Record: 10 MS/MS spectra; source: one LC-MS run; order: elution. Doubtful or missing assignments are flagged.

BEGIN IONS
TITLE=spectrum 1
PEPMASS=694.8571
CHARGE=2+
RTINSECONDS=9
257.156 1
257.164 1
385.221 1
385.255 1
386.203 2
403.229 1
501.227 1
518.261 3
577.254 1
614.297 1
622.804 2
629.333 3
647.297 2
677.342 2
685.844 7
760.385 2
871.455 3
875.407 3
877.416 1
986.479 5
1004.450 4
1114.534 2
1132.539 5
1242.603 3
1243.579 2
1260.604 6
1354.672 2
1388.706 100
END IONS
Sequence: KQKEDLEDQQK (prob. 0.99)
Molecular formula: C57H97N17O23
Calculated mass: 1387.6943 Da
Precursor mass error: +3.8 ppm
Peak identities: 403.229 y3 | 518.261 y4 | 647.297 y5 | 760.385 y6 | 875.407 y7 | 1004.450 y8 | 1132.539 y9 | 1260.604 y10 | 257.164 b2 | 385.255 b3 | 629.333 b5 | 871.455 b7 | 986.479 b8 | 1114.534 b9 | 1242.603 b10 | 385.221 y3-H2O | 386.203 y3-NH3 | 501.227 y4-NH3 | 1243.579 y10-NH3 | 685.844 parent-H2O(2+) | 1388.706 parent

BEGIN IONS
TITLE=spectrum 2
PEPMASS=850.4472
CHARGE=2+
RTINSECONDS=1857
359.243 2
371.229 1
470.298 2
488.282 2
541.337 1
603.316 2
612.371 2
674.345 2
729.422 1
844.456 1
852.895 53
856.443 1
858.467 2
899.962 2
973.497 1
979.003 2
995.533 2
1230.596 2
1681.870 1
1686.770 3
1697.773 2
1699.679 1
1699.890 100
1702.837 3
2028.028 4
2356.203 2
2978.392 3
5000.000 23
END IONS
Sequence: KEIVAADEAVANEAAAK (prob. 0.90)
Molecular formula: C72H122N20O27
Calculated mass: 1698.8788 Da
Precursor mass error: +0.6 ppm
Peak identities: 603.316 y6 | 674.345 y7 | 844.456 y9 | 973.497 y10 | 1230.596 y13 | 371.229 b3 | 470.298 b4 | 541.337 b5 | 612.371 b6 | 856.443 b8 | 1699.890 parent

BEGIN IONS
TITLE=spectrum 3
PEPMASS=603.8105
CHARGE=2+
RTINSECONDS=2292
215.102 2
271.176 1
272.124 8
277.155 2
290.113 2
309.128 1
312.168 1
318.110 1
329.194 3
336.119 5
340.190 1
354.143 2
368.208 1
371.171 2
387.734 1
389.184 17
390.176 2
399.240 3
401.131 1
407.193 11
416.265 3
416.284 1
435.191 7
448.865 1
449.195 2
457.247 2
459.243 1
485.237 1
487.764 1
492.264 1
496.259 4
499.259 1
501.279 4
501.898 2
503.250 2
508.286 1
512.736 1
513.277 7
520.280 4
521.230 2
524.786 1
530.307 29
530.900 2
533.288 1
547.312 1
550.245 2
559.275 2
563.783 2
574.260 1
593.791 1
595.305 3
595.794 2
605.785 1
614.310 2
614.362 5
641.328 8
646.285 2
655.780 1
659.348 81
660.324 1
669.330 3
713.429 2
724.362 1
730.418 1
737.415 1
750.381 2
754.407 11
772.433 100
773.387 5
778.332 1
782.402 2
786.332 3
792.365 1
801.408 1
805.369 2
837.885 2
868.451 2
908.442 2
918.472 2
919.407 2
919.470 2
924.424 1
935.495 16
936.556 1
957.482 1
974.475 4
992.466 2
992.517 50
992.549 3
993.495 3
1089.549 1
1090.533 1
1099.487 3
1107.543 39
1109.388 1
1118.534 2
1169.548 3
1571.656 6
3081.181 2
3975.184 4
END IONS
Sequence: VDGYLENQLR (prob. 0.99)
Molecular formula: C52H83N15O18
Calculated mass: 1205.6041 Da
Precursor mass error: +2.0 ppm
Peak identities: 416.265 y3 | 530.307 y4 | 659.348 y5 | 772.433 y6 | 935.495 y7 | 992.517 y8 | 1107.543 y9 | 215.102 b2 | 272.124 b3 | 435.191 b4 | 919.407 b8 | 271.176 y2-NH3 | 399.240 y3-NH3 | 513.277 y4-NH3 | 641.328 y5-H2O | 918.472 y7-NH3 | 459.243 y7-H2O(2+) | 487.764 y8-H2O(2+) | 407.193 a4 | 595.305 parent-NH3(2+) | 277.155 int. YL | 336.119 int. DGY | 485.237 int. LENQ | 919.470 y7-NH3 isotope

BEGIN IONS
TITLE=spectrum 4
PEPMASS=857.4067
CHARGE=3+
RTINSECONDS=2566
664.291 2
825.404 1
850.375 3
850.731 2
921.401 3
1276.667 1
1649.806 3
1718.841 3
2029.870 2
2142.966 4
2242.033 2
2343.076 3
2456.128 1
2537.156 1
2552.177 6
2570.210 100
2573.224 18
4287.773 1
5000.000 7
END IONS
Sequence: LNTVLERPEHSMNQAWSETGDR (prob. 0.90)
Molecular formula: C107H168N34O38S
Calculated mass: 2569.1979 Da
Precursor mass error: +0.1 ppm
Peak identities: 664.291 y6 | 850.375 y7 | 921.401 y8 | 2029.870 y17 | 2142.966 y18 | 2242.033 y19 | 2343.076 y20 | 1276.667 b11 | 1649.806 b14 | 825.404 b14(2+) | 2570.210 parent

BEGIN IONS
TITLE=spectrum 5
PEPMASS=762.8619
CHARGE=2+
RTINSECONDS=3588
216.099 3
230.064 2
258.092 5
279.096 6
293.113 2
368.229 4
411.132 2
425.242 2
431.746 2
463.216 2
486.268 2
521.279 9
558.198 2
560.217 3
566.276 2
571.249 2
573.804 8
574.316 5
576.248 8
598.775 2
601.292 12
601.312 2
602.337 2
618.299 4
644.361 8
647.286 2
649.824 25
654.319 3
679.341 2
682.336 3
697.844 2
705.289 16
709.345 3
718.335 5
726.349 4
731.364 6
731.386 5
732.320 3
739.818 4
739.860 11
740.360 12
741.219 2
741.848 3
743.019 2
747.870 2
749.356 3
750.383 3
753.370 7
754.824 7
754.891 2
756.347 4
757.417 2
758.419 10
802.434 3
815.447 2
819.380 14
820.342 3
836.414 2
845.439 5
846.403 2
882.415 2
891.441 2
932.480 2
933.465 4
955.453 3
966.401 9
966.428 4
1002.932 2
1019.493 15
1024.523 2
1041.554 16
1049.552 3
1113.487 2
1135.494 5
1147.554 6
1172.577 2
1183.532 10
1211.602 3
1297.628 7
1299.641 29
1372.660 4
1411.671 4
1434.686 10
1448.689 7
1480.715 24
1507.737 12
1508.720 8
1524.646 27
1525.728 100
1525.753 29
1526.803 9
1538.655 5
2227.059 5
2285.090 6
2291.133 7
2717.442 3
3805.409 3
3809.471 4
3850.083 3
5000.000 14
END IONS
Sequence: DYVQSLLENQC(+57.02)R (prob. 0.90)
Molecular formula: C63H101N19O23S
Calculated mass: 1523.7038 Da
Precursor mass error: +3.5 ppm
Peak identities: 463.216 y3 | 819.380 y6 | 932.480 y7 | 1019.493 y8 | 1147.554 y9 | 279.096 b2 | 560.217 y4-NH3 | 1172.577 b10-H2O

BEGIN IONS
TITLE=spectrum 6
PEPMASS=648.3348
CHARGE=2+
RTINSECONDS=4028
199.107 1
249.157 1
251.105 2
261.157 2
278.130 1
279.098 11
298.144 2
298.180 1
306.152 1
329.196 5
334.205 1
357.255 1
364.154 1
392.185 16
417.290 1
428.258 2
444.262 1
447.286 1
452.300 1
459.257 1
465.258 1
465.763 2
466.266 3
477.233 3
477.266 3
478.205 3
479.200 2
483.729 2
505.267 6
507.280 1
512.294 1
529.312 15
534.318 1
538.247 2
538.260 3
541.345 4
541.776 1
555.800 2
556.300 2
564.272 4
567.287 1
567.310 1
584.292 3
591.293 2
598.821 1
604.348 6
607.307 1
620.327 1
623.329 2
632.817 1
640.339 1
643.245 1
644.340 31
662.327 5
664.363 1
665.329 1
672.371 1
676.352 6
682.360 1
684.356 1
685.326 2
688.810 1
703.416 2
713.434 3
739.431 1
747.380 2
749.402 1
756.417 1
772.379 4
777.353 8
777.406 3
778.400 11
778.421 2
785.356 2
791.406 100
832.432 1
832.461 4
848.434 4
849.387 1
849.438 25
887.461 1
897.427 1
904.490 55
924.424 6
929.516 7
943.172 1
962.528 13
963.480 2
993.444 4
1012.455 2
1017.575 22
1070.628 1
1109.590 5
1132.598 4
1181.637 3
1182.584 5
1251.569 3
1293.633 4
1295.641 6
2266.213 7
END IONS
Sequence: YDLIFDTVGPR (prob. 0.95)
Molecular formula: C60H90N14O18
Calculated mass: 1294.6558 Da
Precursor mass error: -0.5 ppm
Peak identities: 329.196 y3 | 428.258 y4 | 529.312 y5 | 644.340 y6 | 791.406 y7 | 904.490 y8 | 1017.575 y9 | 1132.598 y10 | 279.098 b2 | 392.185 b3 | 505.267 b4 | 887.461 y8-NH3 | 251.105 a2 | 477.233 int. IFDT

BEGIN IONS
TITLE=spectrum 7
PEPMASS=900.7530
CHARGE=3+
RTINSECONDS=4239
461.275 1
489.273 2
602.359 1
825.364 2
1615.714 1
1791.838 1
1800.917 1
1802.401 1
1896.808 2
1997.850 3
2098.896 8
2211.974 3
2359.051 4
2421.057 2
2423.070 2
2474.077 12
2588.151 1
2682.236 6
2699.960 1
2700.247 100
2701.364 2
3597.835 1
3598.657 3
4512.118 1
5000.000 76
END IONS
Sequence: LIDFLTTFHTDRTDDEQFNDEK (prob. 0.90)
Molecular formula: C118H174N30O43
Calculated mass: 2699.2351 Da
Precursor mass error: +0.8 ppm
Peak identities: 1896.808 y15 | 1997.850 y16 | 2098.896 y17 | 2211.974 y18 | 2359.051 y19 | 2474.077 y20 | 825.364 y20(3+) | 489.273 b4 | 602.359 b5 | 1791.838 b15 | 461.275 a4 | 2700.247 parent

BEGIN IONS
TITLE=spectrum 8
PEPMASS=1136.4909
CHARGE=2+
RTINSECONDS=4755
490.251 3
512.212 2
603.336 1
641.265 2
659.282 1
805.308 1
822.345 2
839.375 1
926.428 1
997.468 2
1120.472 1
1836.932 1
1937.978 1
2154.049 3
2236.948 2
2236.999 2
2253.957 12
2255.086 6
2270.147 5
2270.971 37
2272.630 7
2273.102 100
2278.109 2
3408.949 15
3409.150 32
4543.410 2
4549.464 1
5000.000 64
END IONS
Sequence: QANNTFYEFC(+57.02)AC(+57.02)YLDLDK (prob. 0.90)
Molecular formula: C100H142N24O33S2
Calculated mass: 2270.9613 Da
Precursor mass error: +2.6 ppm
Peak identities: 490.251 y4 | 603.336 y5 | 926.428 y7 | 997.468 y8 | 839.375 b7 | 512.212 b5-NH3 | 659.282 b6-NH3 | 822.345 b7-NH3

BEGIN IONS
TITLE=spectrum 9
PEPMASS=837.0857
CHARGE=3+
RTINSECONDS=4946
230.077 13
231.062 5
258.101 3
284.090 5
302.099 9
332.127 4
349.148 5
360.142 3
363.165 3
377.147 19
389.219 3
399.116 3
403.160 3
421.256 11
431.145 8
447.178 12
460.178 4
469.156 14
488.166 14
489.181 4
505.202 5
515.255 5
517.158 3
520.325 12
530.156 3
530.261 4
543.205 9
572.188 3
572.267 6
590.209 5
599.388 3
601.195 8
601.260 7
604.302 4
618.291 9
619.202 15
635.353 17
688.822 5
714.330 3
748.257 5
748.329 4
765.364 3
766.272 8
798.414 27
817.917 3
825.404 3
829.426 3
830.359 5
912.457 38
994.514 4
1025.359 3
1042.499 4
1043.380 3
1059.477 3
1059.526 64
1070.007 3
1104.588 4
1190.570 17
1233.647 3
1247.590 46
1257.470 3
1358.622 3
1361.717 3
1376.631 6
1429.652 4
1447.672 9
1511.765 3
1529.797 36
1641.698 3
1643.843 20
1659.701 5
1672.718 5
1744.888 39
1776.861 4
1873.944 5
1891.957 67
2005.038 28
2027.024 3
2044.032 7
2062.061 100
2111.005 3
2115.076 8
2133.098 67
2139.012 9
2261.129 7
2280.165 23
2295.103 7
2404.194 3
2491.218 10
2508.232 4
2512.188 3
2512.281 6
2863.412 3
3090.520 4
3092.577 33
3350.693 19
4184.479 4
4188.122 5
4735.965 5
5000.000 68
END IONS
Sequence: DNFAGLFTNPAQQTEEFLKNPK (prob. 0.99)
Molecular formula: C113H169N29O36
Calculated mass: 2508.2285 Da
Precursor mass error: +2.7 ppm
Peak identities: 599.388 y5 | 1233.647 y10 | 1361.717 y11 | 1529.797 y13 | 1643.843 y14 | 1744.888 y15 | 1891.957 y16 | 2005.038 y17 | 2062.061 y18 | 2133.098 y19 | 2280.165 y20 | 230.077 b2 | 377.147 b3 | 505.202 b5 | 618.291 b6 | 765.364 b7 | 1873.944 y16-H2O | 994.514 y17-NH3(2+) | 2115.076 y19-H2O | 601.260 b6-NH3 | 748.329 b7-NH3 | 349.148 a3 | 360.142 int. TEE | 363.165 int. FTN | 389.219 int. FAGL

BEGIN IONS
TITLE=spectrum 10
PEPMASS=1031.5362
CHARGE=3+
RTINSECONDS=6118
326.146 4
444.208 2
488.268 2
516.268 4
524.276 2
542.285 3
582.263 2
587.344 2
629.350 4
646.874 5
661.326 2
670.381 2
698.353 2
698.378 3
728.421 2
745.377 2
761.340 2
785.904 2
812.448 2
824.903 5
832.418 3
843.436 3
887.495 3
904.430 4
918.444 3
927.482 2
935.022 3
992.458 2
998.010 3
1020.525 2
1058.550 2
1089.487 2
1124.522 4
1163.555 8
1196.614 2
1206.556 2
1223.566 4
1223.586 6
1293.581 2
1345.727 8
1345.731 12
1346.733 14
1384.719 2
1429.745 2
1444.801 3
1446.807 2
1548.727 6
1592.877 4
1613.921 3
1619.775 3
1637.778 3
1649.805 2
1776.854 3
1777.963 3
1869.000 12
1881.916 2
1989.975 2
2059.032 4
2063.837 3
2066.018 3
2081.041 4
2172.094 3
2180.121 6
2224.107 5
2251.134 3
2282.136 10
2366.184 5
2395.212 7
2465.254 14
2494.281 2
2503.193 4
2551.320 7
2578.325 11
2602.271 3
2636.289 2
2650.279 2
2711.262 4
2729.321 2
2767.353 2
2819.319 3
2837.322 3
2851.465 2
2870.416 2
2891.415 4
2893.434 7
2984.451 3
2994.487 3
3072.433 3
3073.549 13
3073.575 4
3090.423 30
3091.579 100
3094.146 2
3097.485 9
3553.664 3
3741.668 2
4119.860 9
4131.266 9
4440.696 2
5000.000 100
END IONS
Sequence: ELGEIGVLGPTIHGYGC(+57.02)AGISYVGYGLLAR (prob. 0.60) or ELGELGVLGPTIHGYGC(+57.02)AGISYVGYGLLAR (prob. 0.30)
I/L variants: identical fragment masses.
Peak identities, taking the likeliest candidate: 670.381 y13(2+) | 1776.854 y17 | 2282.136 y22 | 2395.212 y23 | 2494.281 y24 | 2551.320 y25 | 542.285 b5 | 698.378 b7 | 1881.916 b19 | 998.010 b20(2+) | 524.276 b5-H2O

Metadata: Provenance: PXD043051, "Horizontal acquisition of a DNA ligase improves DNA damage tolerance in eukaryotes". Species: Adineta vaga. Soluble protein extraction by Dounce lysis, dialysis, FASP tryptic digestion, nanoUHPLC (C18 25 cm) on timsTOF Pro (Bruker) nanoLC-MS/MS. Experimental condition: material: whole animal soluble protein extract. Digest: trypsin. The instrument in this experiment was timsTOF Pro.